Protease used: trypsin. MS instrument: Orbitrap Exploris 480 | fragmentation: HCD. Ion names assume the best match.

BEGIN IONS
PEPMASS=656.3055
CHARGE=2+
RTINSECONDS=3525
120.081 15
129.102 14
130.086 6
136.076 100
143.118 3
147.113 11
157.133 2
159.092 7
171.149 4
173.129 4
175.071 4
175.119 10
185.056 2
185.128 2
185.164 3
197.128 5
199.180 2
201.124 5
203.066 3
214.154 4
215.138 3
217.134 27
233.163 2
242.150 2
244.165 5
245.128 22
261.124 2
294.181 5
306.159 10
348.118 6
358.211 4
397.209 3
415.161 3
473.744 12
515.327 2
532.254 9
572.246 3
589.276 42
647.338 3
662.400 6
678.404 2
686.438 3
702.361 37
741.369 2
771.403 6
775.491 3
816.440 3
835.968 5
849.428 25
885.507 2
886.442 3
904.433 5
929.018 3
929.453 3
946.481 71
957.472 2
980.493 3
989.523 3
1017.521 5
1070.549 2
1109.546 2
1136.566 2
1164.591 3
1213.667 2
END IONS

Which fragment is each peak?
136.076	Y immonium
946.481	y8
589.276	y5
702.361	y6
217.134	int PF-CO
849.428	y7
245.128	int PF
120.081	F immonium
473.744	y8^2
175.119	y1
306.159	y2
532.254	y4
348.118	b3-H2O
175.071	a2
358.211	int PFL
203.066	b2
397.209	int LGPE
572.246	y5-NH3
929.453	y8-NH3
261.124	int YP
1109.546	y9
185.056	b2-H2O

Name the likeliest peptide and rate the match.
DSYPFLGPEMR
Match confidence: almost certain

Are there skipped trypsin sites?
There are none.

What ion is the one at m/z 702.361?
For m/z 702.361, the assignment is y6: the last 6 residues (LGPEMR), charge 1+.

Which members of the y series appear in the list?
y1, y2, y4, y5, y6, y7, y8 and y9.